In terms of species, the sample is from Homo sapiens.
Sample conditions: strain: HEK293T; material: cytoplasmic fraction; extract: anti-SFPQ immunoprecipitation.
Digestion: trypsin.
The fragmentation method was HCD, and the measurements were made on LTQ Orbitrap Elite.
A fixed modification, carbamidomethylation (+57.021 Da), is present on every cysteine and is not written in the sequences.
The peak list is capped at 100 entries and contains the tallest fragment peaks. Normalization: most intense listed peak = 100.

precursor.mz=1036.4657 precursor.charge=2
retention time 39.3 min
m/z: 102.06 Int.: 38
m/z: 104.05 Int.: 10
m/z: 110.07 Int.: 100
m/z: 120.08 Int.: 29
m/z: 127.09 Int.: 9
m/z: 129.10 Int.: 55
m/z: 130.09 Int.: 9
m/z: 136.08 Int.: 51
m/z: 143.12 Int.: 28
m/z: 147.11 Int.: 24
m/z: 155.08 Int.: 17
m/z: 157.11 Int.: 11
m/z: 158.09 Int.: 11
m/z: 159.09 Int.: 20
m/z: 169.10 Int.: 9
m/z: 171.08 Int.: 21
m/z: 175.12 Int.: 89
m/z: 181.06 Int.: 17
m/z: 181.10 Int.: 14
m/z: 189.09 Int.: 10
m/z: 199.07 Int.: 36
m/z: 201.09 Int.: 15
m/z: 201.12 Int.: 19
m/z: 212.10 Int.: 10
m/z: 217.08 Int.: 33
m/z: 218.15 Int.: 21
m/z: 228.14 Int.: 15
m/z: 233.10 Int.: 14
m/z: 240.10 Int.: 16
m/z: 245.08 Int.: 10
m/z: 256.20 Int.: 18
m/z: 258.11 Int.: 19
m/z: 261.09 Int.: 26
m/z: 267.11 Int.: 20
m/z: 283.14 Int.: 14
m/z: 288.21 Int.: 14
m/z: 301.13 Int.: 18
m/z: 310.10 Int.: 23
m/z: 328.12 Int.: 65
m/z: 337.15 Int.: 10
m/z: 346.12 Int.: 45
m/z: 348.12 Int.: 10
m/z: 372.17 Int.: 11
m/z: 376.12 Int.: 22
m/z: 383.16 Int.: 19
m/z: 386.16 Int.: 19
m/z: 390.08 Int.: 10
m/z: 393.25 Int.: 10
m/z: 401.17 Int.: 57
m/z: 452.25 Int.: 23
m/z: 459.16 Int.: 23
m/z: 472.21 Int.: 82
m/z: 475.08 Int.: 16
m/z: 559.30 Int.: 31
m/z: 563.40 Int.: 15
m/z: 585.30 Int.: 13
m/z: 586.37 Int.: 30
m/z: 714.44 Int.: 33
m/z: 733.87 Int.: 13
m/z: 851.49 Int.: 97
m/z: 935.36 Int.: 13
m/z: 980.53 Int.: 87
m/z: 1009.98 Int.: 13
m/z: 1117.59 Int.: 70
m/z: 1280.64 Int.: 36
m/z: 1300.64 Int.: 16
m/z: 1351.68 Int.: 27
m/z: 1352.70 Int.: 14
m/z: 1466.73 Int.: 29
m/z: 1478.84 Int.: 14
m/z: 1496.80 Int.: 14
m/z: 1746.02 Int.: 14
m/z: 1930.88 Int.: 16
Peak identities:
175.12 → y1 +R
288.21 → y2 +L
586.37 → y5 +ANL
714.44 → y6 +Q
851.49 → y7 +H
980.53 → y8 +E
1117.59 → y9 +H
559.30 → y9++
1280.64 → y10 +Y
1351.68 → y11 +A
1466.73 → y12 +D
733.87 → y12++
217.08 → b2 +ES
346.12 → b3 +E
157.11 → y1-H2O
158.09 → y1-NH3
199.07 → b2-H2O
328.12 → b3-H2O
459.16 → b4-H2O
102.06 → a1
189.09 → a2
228.14 → int. NL
233.10 → int. EM-CO
245.08 → int. ED
261.09 → int. EM
267.11 → int. HE
301.13 → int. YH
348.12 → int. SEM
372.17 → int. AYH
376.12 → int. MED
104.05 → immonium M
110.07 → immonium H
136.08 → immonium Y
Proposed peptides:
1. ESEMEDAYHEHQANLLR | almost certain
Modified residues: none | Formula: C86H130N26O32S | Intensity explained: 59% | Bond coverage: 12 of 16 | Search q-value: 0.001 | Precursor neutral mass: 2070.917 Da